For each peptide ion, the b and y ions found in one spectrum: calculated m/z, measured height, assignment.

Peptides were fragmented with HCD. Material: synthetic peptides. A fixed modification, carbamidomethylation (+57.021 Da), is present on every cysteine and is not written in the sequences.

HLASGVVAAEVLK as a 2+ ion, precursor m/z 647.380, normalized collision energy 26
(147.113,300) y1
(251.150,1000) b2
(260.197,170) y2
(322.187,130) b3
(359.265,50) y3
(368.211,40) b8(2+)
(403.730,90) b9(2+)
(409.219,50) b4
(466.241,30) b5
(468.251,100) b10(2+)
(488.308,40) y4
(517.785,50) b11(2+)
(559.345,40) y5
(565.309,190) b6
(578.850,40) y12(2+)
(630.382,80) y6
(664.378,60) b7
(729.451,60) y7
(735.415,40) b8
(806.452,30) b9
(828.519,20) y8
(885.540,90) y9
(935.495,120) b10
(972.572,220) y10
(1034.563,100) b11
(1043.609,760) y11
(1147.647,110) b12
(1156.694,150) y12

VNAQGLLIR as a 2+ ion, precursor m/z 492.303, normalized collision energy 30
(175.119,110) y1
(214.119,510) b2
(285.156,280) b3
(288.203,70) y2
(350.229,20) y6(2+)
(385.748,20) y7(2+)
(401.287,150) y3
(413.214,10) b4
(442.769,30) y8(2+)
(514.371,90) y4
(571.393,930) y5
(699.451,520) y6
(770.488,1000) y7
(884.531,300) y8

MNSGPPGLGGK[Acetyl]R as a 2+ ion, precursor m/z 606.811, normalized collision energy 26
(175.119,40) y1
(246.091,270) b2
(333.123,110) b3
(363.716,30) y7(2+)
(390.144,60) b4
(402.246,50) y3
(412.243,1000) y8(2+)
(440.754,100) y9(2+)
(459.267,240) y4
(484.270,130) y10(2+)
(487.197,20) b5
(541.291,100) y11(2+)
(572.352,50) y5
(629.373,110) y6
(726.426,420) y7
(754.355,50) b8
(823.478,440) y8
(880.500,330) y9
(967.532,430) y10
(1081.575,50) y11

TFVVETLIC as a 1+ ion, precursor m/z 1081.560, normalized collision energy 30
(179.048,240) y1
(249.123,780) b2
(292.133,360) y2
(348.192,1000) b3
(405.217,50) y3
(447.260,400) b4
(506.264,70) y4
(576.303,170) b5
(677.350,260) b6
(790.435,110) b7

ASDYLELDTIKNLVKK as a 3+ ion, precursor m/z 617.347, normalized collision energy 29
(147.113,110) y1
(159.076,320) b2
(274.103,250) b3
(275.208,120) y2
(374.276,30) y3
(437.167,60) b4
(472.319,40) y8(2+)
(487.360,10) y4
(529.832,60) y9(2+)
(550.251,30) b5
(586.374,210) y10(2+)
(601.403,50) y5
(650.895,630) y11(2+)
(707.437,920) y12(2+)
(729.498,50) y6
(788.969,590) y13(2+)
(842.582,20) y7
(846.483,1000) y14(2+)
(889.999,400) y15(2+)
(943.630,40) y8
(1058.657,70) y9
(1171.741,40) y10
(1300.783,30) y11

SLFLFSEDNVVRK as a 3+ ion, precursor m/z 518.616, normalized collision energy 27
(147.113,10) y1
(201.123,230) b2
(303.214,30) y2
(348.192,100) b3
(402.282,30) y3
(430.235,20) y7(2+)
(461.276,10) b4
(473.751,110) y8(2+)
(501.351,10) y4
(547.285,580) y9(2+)
(603.828,390) y10(2+)
(615.394,60) y5
(677.362,1000) y11(2+)
(730.421,50) y6
(733.904,20) y12(2+)
(859.463,40) y7
(946.495,120) y8
(1093.564,110) y9

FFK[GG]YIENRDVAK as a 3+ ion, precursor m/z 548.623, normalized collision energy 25
(147.113,100) y1
(218.150,40) y2
(295.144,100) b2
(317.218,90) y3
(351.698,140) y6(2+)
(416.220,30) y7(2+)
(472.762,70) y8(2+)
(537.282,200) b3
(554.293,410) y9(2+)
(664.325,100) b9(2+)
(675.362,1000) y10(2+)
(700.345,40) b4
(702.389,20) y6
(713.859,50) b10(2+)
(748.896,510) y11(2+)
(813.429,20) b5
(831.432,30) y7
(942.472,40) b6
(944.516,20) y8
(1107.579,20) y9

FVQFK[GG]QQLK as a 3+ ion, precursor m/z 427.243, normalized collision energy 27
(147.113,870) y1
(247.144,810) b2
(260.197,530) y2
(375.203,700) b3
(379.730,260) y5(2+)
(388.255,360) y3
(453.264,410) y6(2+)
(516.314,1000) y4
(517.293,380) y7(2+)
(522.271,190) b4
(566.827,190) y8(2+)
(758.452,380) y5
(905.520,370) y6

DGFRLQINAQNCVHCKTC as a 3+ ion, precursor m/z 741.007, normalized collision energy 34
(173.056,50) b2
(179.048,1000) y1
(280.096,360) y2
(320.124,20) b3
(353.144,250) y5(2+)
(359.188,130) b6(2+)
(402.678,30) y6(2+)
(408.191,250) y3
(415.730,40) b7(2+)
(472.751,120) b8(2+)
(476.225,160) b4
(482.694,70) y7(2+)
(508.270,180) b9(2+)
(539.715,30) y8(2+)
(568.222,330) y4
(572.299,50) b10(2+)
(589.309,160) b5
(629.320,70) b11(2+)
(639.263,60) y10(2+)
(705.281,470) y5
(709.336,70) b12(2+)
(717.368,720) b6
(804.349,110) y6
(827.399,60) b14(2+)
(830.452,370) b7
(944.495,290) b8
(964.380,90) y7
(971.462,70) b16(2+)
(1015.532,230) b9
(1078.423,170) y8
(1143.591,110) b10
(1206.481,30) y9
(1257.633,70) b11
(1277.518,30) y10
(1417.664,30) b12
(1516.733,50) b13

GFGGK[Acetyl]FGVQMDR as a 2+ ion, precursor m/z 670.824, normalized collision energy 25
(175.119,90) y1
(205.097,100) b2
(262.119,60) b3
(290.146,100) y2
(319.140,50) b4
(421.186,170) y3
(489.246,310) b5
(511.758,120) y8(2+)
(540.269,80) y9(2+)
(549.245,400) y4
(568.779,320) y10(2+)
(636.314,210) b6
(642.314,70) y11(2+)
(648.313,110) y5
(693.336,30) b7
(705.335,820) y6
(792.404,100) b8
(852.403,1000) y7
(920.462,50) b9
(1022.509,110) y8
(1051.503,30) b10
(1079.530,100) y9
(1136.552,290) y10
(1166.530,40) b11

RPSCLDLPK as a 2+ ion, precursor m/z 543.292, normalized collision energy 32
(147.113,120) y1
(244.166,890) y2
(254.161,30) b2
(357.250,200) y3
(365.171,60) b6(2+)
(421.713,20) b7(2+)
(501.224,30) b4
(614.308,30) b5
(729.335,1000) b6
(842.419,520) b7
(929.476,20) y8

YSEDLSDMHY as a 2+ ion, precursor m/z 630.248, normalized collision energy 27
(182.081,60) y1
(251.103,920) b2
(319.140,770) y2
(380.145,70) b3
(383.165,40) y6(2+)
(450.181,450) y3
(495.172,320) b4
(505.200,20) y8(2+)
(539.711,80) b9(2+)
(548.716,50) y9(2+)
(565.208,300) y4
(608.256,50) b5
(652.240,1000) y5
(765.324,460) y6
(810.315,50) b7
(880.351,690) y7
(1009.393,820) y8
(1078.415,130) b9
(1096.425,870) y9